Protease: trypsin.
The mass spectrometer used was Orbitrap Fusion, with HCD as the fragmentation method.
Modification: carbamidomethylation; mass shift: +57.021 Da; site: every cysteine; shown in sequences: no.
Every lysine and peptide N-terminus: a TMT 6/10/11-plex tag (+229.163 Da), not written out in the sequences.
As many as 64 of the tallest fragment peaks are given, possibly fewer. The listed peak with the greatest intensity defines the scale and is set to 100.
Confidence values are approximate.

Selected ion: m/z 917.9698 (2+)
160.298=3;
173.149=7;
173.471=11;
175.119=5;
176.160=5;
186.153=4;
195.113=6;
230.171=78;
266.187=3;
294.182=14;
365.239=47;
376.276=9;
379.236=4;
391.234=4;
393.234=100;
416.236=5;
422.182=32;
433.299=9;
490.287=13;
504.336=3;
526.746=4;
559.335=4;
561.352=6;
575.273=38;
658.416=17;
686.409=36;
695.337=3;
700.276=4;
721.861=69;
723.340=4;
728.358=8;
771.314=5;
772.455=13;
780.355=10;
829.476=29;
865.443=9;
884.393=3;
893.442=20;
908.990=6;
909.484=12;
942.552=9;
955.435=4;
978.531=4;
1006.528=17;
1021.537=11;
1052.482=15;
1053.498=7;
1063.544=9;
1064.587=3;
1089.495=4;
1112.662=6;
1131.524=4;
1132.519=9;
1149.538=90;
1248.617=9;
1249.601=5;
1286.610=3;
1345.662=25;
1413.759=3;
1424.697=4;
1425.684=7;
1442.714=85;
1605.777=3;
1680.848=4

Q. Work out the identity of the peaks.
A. 175.119: y1; 422.182: y3; 700.276: y5; 771.314: y6; 884.393: y7; 955.435: y8; 1052.482: y9; 526.746: y9++; 1149.538: y10; 575.273: y10++; 1248.617: y11; 1345.662: y12; 1442.714: y13; 721.861: y13++; 393.234: b1; 490.287: b2; 686.409: b4; 1413.759: b11; 1131.524: y10-H2O; 1132.519: y10-NH3; 1424.697: y13-H2O; 1425.684: y13-NH3; 365.239: a1; 658.416: a4; 195.113: int. PP; 294.182: int. PPV; 379.236: int. PPAI; 391.234: int. PPVP; 230.171: cleaved tag

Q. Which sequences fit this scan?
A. YPPVPPAIAYDSCR
How sure: almost certain, 99%

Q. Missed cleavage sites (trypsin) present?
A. There are none.